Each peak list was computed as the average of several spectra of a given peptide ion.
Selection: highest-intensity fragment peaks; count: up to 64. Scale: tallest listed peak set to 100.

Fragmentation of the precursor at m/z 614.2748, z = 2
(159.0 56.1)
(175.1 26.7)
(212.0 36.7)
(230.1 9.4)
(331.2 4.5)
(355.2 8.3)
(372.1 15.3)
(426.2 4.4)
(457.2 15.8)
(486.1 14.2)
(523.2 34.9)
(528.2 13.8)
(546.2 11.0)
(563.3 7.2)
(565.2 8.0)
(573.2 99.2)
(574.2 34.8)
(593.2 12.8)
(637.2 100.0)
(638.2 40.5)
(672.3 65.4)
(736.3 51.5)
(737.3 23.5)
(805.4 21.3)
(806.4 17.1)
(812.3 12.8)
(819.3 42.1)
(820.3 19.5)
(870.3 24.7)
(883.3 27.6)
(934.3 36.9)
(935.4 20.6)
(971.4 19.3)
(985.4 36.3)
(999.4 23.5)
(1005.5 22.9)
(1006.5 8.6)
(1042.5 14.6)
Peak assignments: 175.1 is y1 | 523.2 is y5 | 637.2 is y6 | 736.3 is y7 | 883.3 is y8 | 159.0 is b2 | 230.1 is b3 | 212.0 is b3-18 | 573.2 is b6-18 | 563.3 is a6 | 574.2 is b6-18 M+1 | 638.2 is y6 M+1 | 737.3 is y7 M+1
Peptide candidates:
1) ASADFVNSGGM[+15.9949]R (confidence 0.99)
Mods: oxidation on M11
Monoisotopic mass: 1226.5350 Da
Bond coverage: 7 of 11
Residues the ladder does not order: A1-S2, S8-M11

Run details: Organism(s): Zea mays. Precursors were fragmented using HCD. Fragment tolerance: 0.5 m/z.